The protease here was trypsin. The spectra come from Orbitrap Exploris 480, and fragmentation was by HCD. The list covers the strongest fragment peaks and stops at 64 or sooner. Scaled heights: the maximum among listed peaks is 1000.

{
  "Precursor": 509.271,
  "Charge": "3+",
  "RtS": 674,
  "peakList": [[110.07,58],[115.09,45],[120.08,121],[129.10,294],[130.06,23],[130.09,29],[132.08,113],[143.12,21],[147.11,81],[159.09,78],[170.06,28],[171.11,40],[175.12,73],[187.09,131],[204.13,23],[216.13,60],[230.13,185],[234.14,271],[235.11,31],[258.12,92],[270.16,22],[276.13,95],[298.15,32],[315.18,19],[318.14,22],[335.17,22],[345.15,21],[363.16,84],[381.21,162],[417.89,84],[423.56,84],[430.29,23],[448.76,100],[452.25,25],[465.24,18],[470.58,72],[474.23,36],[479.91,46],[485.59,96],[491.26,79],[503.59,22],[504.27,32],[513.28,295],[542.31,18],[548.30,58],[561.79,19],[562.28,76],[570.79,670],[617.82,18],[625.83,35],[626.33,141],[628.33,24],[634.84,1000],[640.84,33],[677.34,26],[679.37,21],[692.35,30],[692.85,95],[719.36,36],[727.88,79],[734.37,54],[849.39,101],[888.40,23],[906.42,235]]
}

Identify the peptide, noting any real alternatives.
AWKDESLHERVR (confidence 0.90)

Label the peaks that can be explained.
110.07 imm. H; 159.09 imm. W; 175.12 y1; 230.13 a2; 258.12 b2; 315.18 internal-WK; 423.56 y10+++; 430.29 y3; 448.76 y7++; 485.59 y11+++; 503.59 p-NH3+++; 504.27 y8-H2O++; 513.28 y8++; 542.31 y4-NH3; 561.79 y9-H2O++; 562.28 y9-NH3++; 570.79 y9++; 625.83 y10-H2O++; 626.33 y10-NH3++; 634.84 y10++; 679.37 y5-NH3; 727.88 y11++